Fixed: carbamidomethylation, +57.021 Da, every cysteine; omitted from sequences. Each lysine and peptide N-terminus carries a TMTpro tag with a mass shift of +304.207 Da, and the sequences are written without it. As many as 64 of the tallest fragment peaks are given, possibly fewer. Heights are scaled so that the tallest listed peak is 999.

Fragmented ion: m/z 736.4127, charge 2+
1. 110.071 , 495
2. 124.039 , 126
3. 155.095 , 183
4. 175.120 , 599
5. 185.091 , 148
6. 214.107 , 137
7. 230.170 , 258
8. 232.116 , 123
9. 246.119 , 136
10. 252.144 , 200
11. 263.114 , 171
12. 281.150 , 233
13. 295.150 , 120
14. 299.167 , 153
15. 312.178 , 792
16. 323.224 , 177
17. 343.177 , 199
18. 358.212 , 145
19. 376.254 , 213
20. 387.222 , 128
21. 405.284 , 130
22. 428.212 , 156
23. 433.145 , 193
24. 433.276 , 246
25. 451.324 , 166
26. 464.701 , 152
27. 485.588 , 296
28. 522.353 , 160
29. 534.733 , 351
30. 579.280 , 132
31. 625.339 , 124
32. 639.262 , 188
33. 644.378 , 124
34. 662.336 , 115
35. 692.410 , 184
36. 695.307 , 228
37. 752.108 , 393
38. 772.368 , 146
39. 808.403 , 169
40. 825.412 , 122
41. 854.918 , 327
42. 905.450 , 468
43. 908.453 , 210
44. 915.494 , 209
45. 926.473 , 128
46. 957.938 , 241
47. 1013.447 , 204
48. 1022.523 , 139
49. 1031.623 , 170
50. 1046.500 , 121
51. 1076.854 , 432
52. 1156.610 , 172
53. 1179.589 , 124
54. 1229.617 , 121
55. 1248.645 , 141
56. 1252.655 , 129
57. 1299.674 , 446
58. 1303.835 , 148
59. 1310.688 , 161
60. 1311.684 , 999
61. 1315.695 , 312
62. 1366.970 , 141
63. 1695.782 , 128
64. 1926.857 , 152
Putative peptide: QLTAELAEHR
Match probability: 99%
Mods: only the fixed ones
Molecular formula: C57[13C]7H107N17[15N]2O20
Monoisotopic mass: 1470.8115 Da
Precursor error: -0.5 ppm
Matched intensity: 24%
Source protein: PH and SEC7 domain-containing protein 2 (PSD2, Q9BQI7)
Species: Homo sapiens
Stretches of unproven order: A4-E5, L6-A7
Fragment ions:
110.071: imm. H
175.120: y(1)
295.150: y(2)-NH3
312.178: y(2)
405.284: a(1)
433.276: b(1)
625.339: y(5)
808.403: y(7)-NH3
825.412: y(7)
908.453: y(8)-H2O
926.473: y(8)
1022.523: y(9)-NH3
1031.623: b(7)

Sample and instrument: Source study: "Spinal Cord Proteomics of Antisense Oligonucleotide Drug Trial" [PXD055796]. The specimen is from Homo sapiens. Conditions of this sample: run type: fraction series; material: spinal cord tissue; extract: high-pH reversed-phase peptide fraction; fraction: 58. The proteins were cleaved with trypsin. The peptide ions were fragmented by HCD; the mass spectrometer was Orbitrap Astral.